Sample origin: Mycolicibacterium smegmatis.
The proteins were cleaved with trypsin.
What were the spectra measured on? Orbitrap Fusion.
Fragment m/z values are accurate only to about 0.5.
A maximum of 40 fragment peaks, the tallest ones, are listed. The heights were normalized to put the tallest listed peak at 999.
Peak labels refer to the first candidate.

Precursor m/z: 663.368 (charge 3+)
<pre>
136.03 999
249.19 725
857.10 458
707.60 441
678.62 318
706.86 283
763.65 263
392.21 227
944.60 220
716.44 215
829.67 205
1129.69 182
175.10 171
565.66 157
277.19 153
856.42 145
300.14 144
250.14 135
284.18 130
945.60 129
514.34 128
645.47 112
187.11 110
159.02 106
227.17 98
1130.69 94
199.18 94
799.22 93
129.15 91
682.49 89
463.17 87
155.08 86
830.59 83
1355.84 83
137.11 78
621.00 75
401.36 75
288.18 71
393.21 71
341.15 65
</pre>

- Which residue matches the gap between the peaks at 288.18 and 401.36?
  It works out to 113.18, which fits leucine or isoleucine (L/I) (residue mass 113.08).

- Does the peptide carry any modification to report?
  None to report.

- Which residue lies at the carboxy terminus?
  Arginine, R.

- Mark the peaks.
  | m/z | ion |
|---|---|
| 175.10 | y1 |
| 288.18 | y2 |
| 401.36 | y3 |
| 514.34 | y4 |
| 645.47 | y5 |
| 716.44 | y6 |
| 829.67 | y7 |
| 944.60 | y8 |
| 1129.69 | y10 |
| 1355.84 | y12 |
| 678.62 | y12++ |
| 706.86 | y13++ |
| 763.65 | y14++ |
| 799.22 | y15++ |
| 856.42 | y16++ |
| 277.19 | b2 |
| 392.21 | b3 |
| 463.17 | b4 |
| 621.00 | y11-H2O++ |
| 249.19 | a2 |
| 565.66 | y10++ or y16-H2O+++ |
| 136.03 | imm Y |
| 393.21 | b3 isotope |
| 830.59 | y7 isotope |
| 945.60 | y8 isotope |
| 1130.69 | y10 isotope |

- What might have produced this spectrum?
  YIDALGPEGKDLAMLLLR (very high, 99%)